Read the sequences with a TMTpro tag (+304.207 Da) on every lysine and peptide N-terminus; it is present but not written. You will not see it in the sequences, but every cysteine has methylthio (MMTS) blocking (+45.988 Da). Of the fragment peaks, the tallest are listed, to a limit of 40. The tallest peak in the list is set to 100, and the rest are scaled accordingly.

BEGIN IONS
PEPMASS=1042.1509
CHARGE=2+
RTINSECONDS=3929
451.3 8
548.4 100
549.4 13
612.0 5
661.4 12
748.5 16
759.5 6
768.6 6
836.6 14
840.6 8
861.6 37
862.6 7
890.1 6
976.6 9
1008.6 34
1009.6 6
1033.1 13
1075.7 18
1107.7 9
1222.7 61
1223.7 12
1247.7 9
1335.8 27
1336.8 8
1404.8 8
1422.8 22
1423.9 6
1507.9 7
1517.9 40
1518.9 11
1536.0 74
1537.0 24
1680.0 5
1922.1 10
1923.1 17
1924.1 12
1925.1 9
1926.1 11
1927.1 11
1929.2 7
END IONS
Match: VKGDVDISLPK, probability 99%
Mods: only the fixed ones; Molecular formula: C76[13C]21H166N16[15N]6O26; Matched intensity: 87%; Protein: Neuroblast differentiation-associated protein AHNAK (AHNAK, Q09666); Taxon: Homo sapiens
Peaks accounted for:
- y(2)+, 548.4
- b(9)+, 1536.0
- b(6)+, 1222.7
- b(9)-H2O+, 1517.9
- y(5)+, 861.6
- b(4)+, 1008.6
- b(7)+, 1335.8
- b(9)+ isotope, 1537.0
- b(8)+, 1422.8
- y(7)+, 1075.7
- y(4)+, 748.5
- b(2)+, 836.6
- precursor-H2O++, 1033.1
- y(2)+ isotope, 549.4
- b(6)+ isotope, 1223.7
- y(3)+, 661.4
- y(9)+, 1247.7
- y(6)+, 976.6
- b(5)+, 1107.7
- y(10)++, 840.6
- b(7)+ isotope, 1336.8
- y(1)+, 451.3
- b(8)-H2O+, 1404.8
- a(9)+, 1507.9
- y(5)+ isotope, 862.6
- b(4)+ isotope, 1009.6
- b(9)++, 768.6
- b(8)+ isotope, 1423.9
- b(9)-H2O++, 759.5
- y(10)+, 1680.0
- b(6)++, 612.0

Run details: Species of origin: Homo sapiens. Experimental condition: strain: neuroblastoma cell line expressing inducible ALK-BirA*; material: cells; extract: streptavidin pull-down of biotinylated proteins. Protein cleavage by trypsin. Measured on Orbitrap Fusion Lumos (CID). Fragment tolerance: 0.5 m/z.